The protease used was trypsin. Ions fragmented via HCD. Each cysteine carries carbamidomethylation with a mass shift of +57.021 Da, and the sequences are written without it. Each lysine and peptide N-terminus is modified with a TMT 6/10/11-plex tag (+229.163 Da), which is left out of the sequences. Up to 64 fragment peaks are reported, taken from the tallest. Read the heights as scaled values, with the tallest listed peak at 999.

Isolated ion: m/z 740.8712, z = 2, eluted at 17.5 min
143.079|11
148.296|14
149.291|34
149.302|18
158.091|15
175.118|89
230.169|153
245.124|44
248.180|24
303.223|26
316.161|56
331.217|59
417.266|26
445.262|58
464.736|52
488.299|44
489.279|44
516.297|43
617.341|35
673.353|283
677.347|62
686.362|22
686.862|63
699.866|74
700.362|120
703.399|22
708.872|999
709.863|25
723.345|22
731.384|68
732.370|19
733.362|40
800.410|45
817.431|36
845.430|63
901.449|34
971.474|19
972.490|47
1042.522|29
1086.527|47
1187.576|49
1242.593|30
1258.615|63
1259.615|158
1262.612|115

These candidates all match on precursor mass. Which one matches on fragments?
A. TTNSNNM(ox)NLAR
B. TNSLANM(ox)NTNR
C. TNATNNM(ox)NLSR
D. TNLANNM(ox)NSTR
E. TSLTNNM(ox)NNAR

Pick C, TNATNNM(ox)NLSR. Totals of matched b and y ions: 2 for A, 3 for B, 8 for C, 3 for D and 2 for E.

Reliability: very high
Ions assigned:
mz,ion
708.872,p-CH4SO^2
230.169,intact tag
175.118,y1
731.384,b5
845.430,b6
331.217,b1
445.262,b2
1086.527,y10-CH4SO
489.279,y4
245.124,y2-NH3
488.299,a3
516.297,b3
817.431,a6
617.341,b4
901.449,y8-CH4SO
417.266,a2
303.223,a1
732.370,p-NH3^2
158.091,y1-NH3